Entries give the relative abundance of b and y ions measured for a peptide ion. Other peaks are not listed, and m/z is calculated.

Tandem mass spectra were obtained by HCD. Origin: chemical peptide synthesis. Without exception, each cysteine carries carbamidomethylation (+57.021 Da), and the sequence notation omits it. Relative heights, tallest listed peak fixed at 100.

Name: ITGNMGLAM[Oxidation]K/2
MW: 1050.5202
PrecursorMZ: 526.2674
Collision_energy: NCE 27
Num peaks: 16
147.113 17 y(1)
215.139 45 b(2)
272.160 2 b(3)
294.148 8 y(2)
365.185 12 y(3)
386.203 4 b(4)
390.691 1 y(7)^2+
419.202 1 y(8)^2+
469.725 25 y(9)^2+
478.269 5 y(4)
535.291 30 y(5)
666.331 15 y(6)
687.349 2 b(7)
780.374 9 y(7)
837.396 100 y(8)
938.443 95 y(9)

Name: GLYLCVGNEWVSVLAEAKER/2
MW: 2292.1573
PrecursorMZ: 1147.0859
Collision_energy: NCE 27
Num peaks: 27
175.119 12 y(1)
304.162 16 y(2)
334.176 62 b(3)
432.257 21 y(3)
447.260 41 b(4)
503.294 34 y(4)
607.291 25 b(5)
632.336 34 y(5)
703.373 39 y(6)
706.359 36 b(6)
763.381 12 b(7)
794.410 18 y(14)^2+
816.457 55 y(7)
843.944 12 y(15)^2+
915.526 18 y(8)
923.959 48 y(16)^2+
980.501 43 y(17)^2+
1002.558 96 y(9)
1062.033 41 y(18)^2+
1101.626 52 y(10)
1287.706 59 y(11)
1291.614 25 b(11)
1416.748 23 y(12)
1530.791 21 y(13)
1587.812 100 y(14)
1686.881 36 y(15)
1846.912 18 y(16)

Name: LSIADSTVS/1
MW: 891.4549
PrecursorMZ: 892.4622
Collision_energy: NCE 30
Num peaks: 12
201.123 90 b(2)
205.118 14 y(2)
306.166 4 y(3)
314.207 51 b(3)
385.245 54 b(4)
393.198 4 y(4)
500.271 100 b(5)
579.262 4 y(6)
587.304 26 b(6)
688.351 13 b(7)
692.346 1 y(7)
787.420 4 b(8)

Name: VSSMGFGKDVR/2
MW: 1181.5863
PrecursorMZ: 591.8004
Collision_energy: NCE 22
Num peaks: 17
175.119 5 y(1)
187.108 3 b(2)
274.140 3 b(3)
274.187 100 y(2)
389.214 2 y(3)
389.714 2 y(7)^2+
455.234 3 y(8)^2+
498.750 17 y(9)^2+
542.266 18 y(10)^2+
574.331 10 y(5)
609.270 3 b(6)
721.399 3 y(6)
778.421 14 y(7)
909.413 77 b(9)
996.493 5 y(9)
1008.482 2 b(10)
1083.525 2 y(10)

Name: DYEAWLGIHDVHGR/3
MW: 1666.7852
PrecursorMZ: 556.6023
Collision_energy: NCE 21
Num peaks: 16
234.638 1 y(4)^2+
279.098 37 b(2)
360.680 3 y(6)^2+
369.199 2 y(3)
408.140 19 b(3)
417.222 1 y(7)^2+
445.733 23 y(8)^2+
479.177 10 b(4)
502.275 24 y(9)^2+
583.295 1 y(5)
595.315 46 y(10)^2+
630.833 76 y(11)^2+
665.257 3 b(5)
695.355 100 y(12)^2+
720.354 2 y(6)
778.341 2 b(6)

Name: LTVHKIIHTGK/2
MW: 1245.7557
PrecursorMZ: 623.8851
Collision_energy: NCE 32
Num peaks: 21
147.113 53 y(1)
204.134 38 y(2)
215.139 38 b(2)
305.182 76 y(3)
451.266 32 b(4)
467.285 100 y(8)^2+
471.798 11 b(8)^2+
516.819 36 y(9)^2+
522.322 15 b(9)^2+
550.832 23 b(10)^2+
555.325 28 y(5)
567.343 41 y(10)^2+
579.361 31 b(5)
668.409 57 y(6)
692.445 24 b(6)
796.504 72 y(7)
805.529 19 b(7)
933.563 35 y(8)
942.588 20 b(8)
1032.631 18 y(9)
1043.636 5 b(9)

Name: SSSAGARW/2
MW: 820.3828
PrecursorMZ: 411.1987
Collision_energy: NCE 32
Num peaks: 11
175.071 24 b(2)
205.097 7 y(1)
262.103 2 b(3)
280.651 2 y(5)^2+
309.154 2 b(7)^2+
361.198 5 y(2)
432.235 12 y(3)
489.257 100 y(4)
560.294 59 y(5)
647.326 92 y(6)
734.358 10 y(7)

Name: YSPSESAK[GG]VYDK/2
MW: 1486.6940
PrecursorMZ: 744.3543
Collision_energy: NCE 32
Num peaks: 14
147.113 9 y(1)
251.103 12 b(2)
262.140 12 y(2)
425.203 19 y(3)
524.271 15 y(4)
570.780 6 y(9)^2+
619.307 100 y(10)^2+
662.823 9 y(11)^2+
766.409 16 y(5)
837.446 14 y(6)
924.479 37 y(7)
1053.521 26 y(8)
1140.553 54 y(9)
1237.606 33 y(10)